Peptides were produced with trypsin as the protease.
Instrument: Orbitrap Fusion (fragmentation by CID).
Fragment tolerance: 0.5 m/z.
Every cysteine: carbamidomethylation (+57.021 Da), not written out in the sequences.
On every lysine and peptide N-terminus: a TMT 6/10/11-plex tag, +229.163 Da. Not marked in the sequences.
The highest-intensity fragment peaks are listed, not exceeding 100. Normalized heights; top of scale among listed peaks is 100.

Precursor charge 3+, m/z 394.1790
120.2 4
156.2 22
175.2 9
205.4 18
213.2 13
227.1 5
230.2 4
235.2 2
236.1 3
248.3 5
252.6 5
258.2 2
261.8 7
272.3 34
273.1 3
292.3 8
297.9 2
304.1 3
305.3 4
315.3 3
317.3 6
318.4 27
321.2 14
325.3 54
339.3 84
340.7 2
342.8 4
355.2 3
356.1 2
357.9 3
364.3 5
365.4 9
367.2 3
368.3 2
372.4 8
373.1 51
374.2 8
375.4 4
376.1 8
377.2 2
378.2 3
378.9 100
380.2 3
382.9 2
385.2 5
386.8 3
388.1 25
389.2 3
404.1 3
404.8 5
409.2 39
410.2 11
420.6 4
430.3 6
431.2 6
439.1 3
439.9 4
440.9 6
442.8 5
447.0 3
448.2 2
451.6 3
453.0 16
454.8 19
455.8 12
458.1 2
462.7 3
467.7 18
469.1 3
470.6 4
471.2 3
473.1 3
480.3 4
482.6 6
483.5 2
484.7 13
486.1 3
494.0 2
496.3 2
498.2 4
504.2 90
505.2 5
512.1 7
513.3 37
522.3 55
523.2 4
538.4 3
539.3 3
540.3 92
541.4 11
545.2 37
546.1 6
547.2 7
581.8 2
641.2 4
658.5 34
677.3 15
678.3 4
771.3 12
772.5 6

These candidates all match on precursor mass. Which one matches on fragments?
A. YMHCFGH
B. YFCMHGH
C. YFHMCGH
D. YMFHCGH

C, namely YFHMCGH. Matching b and y ions: 4 for A, 8 for B, 13 for C and 6 for D.

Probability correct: 98%
Ions assigned: b2 540.3, y4 504.2, b3^2+ 339.3, b2-H2O 522.3, y3 373.1, b6^2+ 513.3, p-H2O^3+ 388.1, y1 156.2, b3 677.3, y5^2+ 321.2, b5^2+ 484.7, y2 213.2, b2 iso1 541.4, y3 iso1 374.2, y4 iso1 505.2, y5 641.2, b2-H2O iso1 523.2, b3 iso1 678.3, Imm-F 120.2